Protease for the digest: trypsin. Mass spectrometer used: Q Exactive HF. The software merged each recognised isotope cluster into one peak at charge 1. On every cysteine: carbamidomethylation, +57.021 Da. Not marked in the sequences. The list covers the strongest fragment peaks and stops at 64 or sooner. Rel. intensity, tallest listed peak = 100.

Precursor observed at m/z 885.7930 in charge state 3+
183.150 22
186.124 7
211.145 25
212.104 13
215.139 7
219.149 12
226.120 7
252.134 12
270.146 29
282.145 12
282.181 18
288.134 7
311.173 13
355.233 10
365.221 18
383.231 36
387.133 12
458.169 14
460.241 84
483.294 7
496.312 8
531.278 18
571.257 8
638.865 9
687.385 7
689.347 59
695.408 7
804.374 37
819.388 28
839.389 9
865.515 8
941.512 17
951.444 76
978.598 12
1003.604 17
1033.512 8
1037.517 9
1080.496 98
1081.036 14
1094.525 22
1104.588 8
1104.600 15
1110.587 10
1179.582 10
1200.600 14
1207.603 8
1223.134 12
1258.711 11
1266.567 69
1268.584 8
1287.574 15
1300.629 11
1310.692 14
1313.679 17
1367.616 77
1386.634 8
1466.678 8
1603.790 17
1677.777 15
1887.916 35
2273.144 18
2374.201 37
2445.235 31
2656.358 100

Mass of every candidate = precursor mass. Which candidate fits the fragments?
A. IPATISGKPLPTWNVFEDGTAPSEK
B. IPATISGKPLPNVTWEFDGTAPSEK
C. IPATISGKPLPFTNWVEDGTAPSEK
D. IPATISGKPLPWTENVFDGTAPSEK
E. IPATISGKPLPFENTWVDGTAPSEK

The peptide is IPATISGKPLPNVTWEFDGTAPSEK (B). Matched ions (b and y): 18 for A, 22 for B, 17 for C, 18 for D and 17 for E.

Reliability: 99%
Ions assigned: y10 at 1080.496, y4 at 460.241, y12 at 1367.616, y9 at 951.444, y11 at 1266.567, y7 at 689.347, y8 at 804.374, y22 at 2374.201, b4 at 383.231, y17 at 1887.916, y23 at 2445.235, int PAT at 270.146, b2 at 211.145, a2 at 183.150, b4-H2O at 365.221, y21 at 2273.144, y5 at 531.278, b3 at 282.181, y15 at 1677.777, int PN at 212.104, int PNV at 311.173, b10 at 978.598, int PAT-H2O at 252.134, a4 at 355.233, y15++ at 839.389, b5 at 496.312, b9 at 865.515, y13 at 1466.678, int TI at 215.139, int GK at 186.124, b14++ at 695.408, int TW at 288.134